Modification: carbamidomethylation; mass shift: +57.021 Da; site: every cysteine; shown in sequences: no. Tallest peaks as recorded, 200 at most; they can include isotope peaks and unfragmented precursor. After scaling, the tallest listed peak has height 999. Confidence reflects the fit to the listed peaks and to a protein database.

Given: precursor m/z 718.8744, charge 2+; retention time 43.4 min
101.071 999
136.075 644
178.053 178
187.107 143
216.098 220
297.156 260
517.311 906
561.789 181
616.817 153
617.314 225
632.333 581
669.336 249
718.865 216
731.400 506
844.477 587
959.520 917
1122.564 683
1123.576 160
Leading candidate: VSQYDIVDVRDK
Est. probability: 0.99
Mods: none; Chemical formula: C62H101N17O22; Monoisotopic mass: 1435.7307 Da; Matched intensity: 98%; Measured neutral mass: 1435.734 Da; Residues the ladder does not order: V9-K12
Fragment assignments: 101.071 immonium Q, 136.075 immonium Y, 187.107 b2, 216.098 SQ internal, 297.156 b3-H2O, 517.311 y4, 561.789 y9 2+, 616.817 y10-H2O 2+, 617.314 y10-NH3 2+, 632.333 y5, 669.336 y11 2+, 718.865 precursor 2+, 731.400 y6, 844.477 y7, 959.520 y8, 1122.564 y9, 1123.576 y9 isotope

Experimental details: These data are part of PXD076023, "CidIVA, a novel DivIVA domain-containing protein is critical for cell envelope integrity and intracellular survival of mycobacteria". Experimental condition: organism: Mycobacterium smegmatis; material: cell lysate immunoprecipitate; treatment: anti-FLAG pull-down; time: 12 h growth. The proteins had been digested by trypsin. Spectra were acquired by HCD fragmentation; the instrument was orbitrap.